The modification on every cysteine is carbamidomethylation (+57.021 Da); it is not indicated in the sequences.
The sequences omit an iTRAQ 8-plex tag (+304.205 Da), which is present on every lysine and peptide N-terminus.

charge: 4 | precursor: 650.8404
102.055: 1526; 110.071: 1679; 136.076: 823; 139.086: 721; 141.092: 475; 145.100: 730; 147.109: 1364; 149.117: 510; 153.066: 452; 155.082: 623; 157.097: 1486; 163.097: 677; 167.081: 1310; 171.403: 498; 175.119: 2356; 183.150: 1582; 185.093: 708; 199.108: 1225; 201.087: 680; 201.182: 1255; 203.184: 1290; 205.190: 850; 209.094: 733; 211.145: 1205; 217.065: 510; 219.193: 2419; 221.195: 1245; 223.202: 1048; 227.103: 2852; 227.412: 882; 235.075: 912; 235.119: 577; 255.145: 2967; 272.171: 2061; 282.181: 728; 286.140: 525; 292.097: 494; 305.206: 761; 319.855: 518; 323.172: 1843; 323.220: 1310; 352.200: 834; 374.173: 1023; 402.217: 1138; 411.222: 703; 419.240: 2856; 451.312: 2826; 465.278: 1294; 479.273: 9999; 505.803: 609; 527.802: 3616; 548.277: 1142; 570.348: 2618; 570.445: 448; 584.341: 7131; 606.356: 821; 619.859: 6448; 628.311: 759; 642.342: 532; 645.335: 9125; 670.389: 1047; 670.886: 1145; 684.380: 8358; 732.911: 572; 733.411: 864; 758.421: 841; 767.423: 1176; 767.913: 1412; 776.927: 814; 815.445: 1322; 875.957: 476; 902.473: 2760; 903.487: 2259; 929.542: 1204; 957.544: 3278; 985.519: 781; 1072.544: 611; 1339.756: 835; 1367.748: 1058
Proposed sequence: SRPSPQPLAEPSM[Oxidation]SGLPEFPR
Confidence in the match: 95%
Other contenders: SRPSPQPLAEP[Oxidation]SMSGLPEFPR (confidence 5%)
Formula: C107[13C]7H182N31[15N]O35S; Calculated mass: 2599.3371 Da; Precursor error: -1.8 ppm; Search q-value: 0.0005
Matched peaks for the first candidate: imm E at 102.055; PS-CO internal at 157.097; PS-H2O internal at 167.081; y1 at 175.119; PL-CO internal at 183.150; PS internal at 185.093; EP-CO internal at 199.108; AE internal at 201.087; EP-H2O internal at 209.094; PL internal at 211.145; SM[Oxidation]-H2O internal at 217.065; EP internal at 227.103; SM[Oxidation] internal at 235.075; y2-NH3 at 255.145; y2 at 272.171; PLA internal at 282.181; M[Oxidation]SG internal at 292.097; y5²⁺ at 323.172; PEF internal at 374.173; y3-NH3 at 402.217; PLAE internal at 411.222; y3 at 419.240; b6²⁺ at 479.273; b7²⁺ at 527.802; y4 at 548.277; b8²⁺ at 584.341; b9²⁺ at 619.859; y5-NH3 at 628.311; y5 at 645.335; b10²⁺ at 684.380; b11²⁺ at 732.911; b11²⁺ 13C at 733.411; y6 at 758.421; b12-H2O²⁺ at 767.423; b12-NH3²⁺ at 767.913; y7 at 815.445; y8 at 902.473; a6 at 929.542; b6 at 957.544; y10-CH4SO at 1072.544; a10 at 1339.756; b10 at 1367.748

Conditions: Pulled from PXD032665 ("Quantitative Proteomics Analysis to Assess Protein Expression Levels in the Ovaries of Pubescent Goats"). Biological source: Capra hircus. The sample: strain: Anhui white goat; material: ovary; itraq mix: prepubertal and pubertal ovaries. Protease: trypsin. MS instrument: Q Exactive HF.